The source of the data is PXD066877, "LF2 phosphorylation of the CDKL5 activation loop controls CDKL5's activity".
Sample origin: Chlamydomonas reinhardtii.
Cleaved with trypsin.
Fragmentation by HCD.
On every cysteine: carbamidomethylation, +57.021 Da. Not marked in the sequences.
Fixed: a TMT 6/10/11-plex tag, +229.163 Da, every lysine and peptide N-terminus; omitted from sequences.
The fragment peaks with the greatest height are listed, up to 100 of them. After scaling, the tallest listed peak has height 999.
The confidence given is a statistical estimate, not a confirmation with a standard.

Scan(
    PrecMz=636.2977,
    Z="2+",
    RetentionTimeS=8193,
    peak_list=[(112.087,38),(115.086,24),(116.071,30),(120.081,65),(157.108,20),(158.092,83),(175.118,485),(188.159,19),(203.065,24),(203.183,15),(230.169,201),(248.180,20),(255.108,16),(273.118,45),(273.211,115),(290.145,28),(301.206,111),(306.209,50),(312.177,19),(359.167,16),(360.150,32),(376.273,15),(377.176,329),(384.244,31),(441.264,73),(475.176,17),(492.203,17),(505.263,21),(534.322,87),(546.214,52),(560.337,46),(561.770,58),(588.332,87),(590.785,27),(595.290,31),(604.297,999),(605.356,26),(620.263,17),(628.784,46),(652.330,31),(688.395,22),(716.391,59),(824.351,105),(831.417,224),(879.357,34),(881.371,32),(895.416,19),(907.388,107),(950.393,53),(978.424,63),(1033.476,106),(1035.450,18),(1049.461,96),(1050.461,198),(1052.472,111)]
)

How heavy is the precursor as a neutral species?
Evaluating 2 × (m/z − 1.00728) gives 1270.581 Da.

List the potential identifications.
AM(+15.99)GFQDSDR (confidence 99%)

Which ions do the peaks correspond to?
y1: 175.118
y2: 290.145
y3: 377.176
y4: 492.203
y5: 620.263
y7: 824.351
b1: 301.206
b3: 505.263
b4: 652.330
b6: 895.416
y1-H2O: 157.108
y1-NH3: 158.092
y2-NH3: 273.118
y3-H2O: 359.167
y3-NH3: 360.150
y4-NH3: 475.176
y8-CH4SO: 907.388
b2-CH4SO: 384.244
b3-CH4SO: 441.264
b4-CH4SO: 588.332
b5-CH4SO: 716.391
b6-CH4SO: 831.417
b8-CH4SO: 1033.476
a1: 273.211
precursor-CH4SO(2+): 604.297
Imm-R-NH3: 112.087
Imm-F: 120.081
whole tag: 230.169

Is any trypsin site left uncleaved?
No.

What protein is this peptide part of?
Uncharacterized protein (CHLRE_11g467950v5, A0A2K3D829), residues 443 to 451.